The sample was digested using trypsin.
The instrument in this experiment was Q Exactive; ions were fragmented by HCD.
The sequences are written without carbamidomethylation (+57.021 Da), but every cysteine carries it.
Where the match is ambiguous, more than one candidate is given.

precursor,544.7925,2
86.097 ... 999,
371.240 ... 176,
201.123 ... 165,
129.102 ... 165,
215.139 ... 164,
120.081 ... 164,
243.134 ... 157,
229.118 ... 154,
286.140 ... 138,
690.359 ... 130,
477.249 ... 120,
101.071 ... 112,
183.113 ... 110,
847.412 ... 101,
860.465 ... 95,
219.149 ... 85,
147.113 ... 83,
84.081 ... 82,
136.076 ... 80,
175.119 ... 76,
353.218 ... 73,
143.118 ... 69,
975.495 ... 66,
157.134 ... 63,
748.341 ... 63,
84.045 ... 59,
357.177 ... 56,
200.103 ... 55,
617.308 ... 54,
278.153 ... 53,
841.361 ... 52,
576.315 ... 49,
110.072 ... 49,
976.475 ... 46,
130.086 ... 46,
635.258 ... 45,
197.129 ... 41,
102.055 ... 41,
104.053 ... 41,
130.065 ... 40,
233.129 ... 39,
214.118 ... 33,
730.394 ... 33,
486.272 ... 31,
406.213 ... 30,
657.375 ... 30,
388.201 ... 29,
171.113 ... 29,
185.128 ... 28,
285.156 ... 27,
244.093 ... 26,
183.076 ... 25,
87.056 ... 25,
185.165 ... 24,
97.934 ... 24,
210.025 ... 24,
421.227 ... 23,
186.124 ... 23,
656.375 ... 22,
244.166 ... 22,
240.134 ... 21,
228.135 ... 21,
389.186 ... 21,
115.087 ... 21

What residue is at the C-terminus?
That is lysine (K).

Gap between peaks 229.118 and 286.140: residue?
Gap: 57.022 | Match: glycine (G) | Residue mass: 57.021

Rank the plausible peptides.
LDGLNVAQMK, 0.99

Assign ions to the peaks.
  147.11 y1
  278.15 y2
  406.21 y3
  477.25 y4
  576.32 y5
  690.36 y6
  860.47 y8
  975.50 y9
  229.12 b2
  286.14 b3
  129.10 y1-H2O
  130.09 y1-NH3
  388.20 y3-H2O
  389.19 y3-NH3
  201.12 a2
  143.12 int(GL-CO)
  171.11 int(GL)
  186.12 int(NV-CO)
  200.10 int(AQ)
  214.12 int(NV)
  228.14 int(LN)
  285.16 int(GLN)
  84.05 imm. Q-NH3
  84.08 imm. K-NH3
  86.10 imm. L/I
  87.06 imm. N
  101.07 imm. Q
  104.05 imm. M

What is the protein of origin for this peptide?
Histidine kinase/HSP90-like ATPase domain-containing protein (NEMVEDRAFT_v1g181671, A7RT97), residues 61 to 70.

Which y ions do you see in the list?
y1, y2, y3, y4, y5, y6, y8 and y9.